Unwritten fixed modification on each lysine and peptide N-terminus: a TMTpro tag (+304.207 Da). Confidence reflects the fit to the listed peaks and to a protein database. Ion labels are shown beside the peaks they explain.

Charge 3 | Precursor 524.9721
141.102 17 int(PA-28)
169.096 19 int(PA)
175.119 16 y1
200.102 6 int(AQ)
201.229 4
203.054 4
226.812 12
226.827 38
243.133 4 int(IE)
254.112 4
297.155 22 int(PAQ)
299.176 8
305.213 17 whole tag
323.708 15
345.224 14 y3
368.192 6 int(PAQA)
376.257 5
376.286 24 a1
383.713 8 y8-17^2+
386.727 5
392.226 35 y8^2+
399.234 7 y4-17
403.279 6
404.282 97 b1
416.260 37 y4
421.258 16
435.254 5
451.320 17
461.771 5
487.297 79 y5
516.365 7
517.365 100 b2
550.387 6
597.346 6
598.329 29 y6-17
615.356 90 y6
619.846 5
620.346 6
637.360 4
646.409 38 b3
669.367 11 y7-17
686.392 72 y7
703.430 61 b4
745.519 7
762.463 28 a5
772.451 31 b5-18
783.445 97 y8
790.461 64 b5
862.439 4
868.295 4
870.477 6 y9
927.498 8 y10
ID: VIEGSPAQAAGLR - 99%
PTMs: only the fixed ones | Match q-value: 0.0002 | Species: Bdellovibrio bacteriovorus | Order not shown by the fragments: G11-L12

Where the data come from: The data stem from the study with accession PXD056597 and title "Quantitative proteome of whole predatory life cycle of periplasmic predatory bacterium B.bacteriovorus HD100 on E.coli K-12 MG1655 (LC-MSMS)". The sample was obtained from Bdellovibrio bacteriovorus HD100. Sample details: strain: HD100 and K-12 MG1655; material: cell pellet; genotype: wild type; medium: Ca/HEPES buffer. The protease used was trypsin. Source instrument: Orbitrap Fusion Lumos.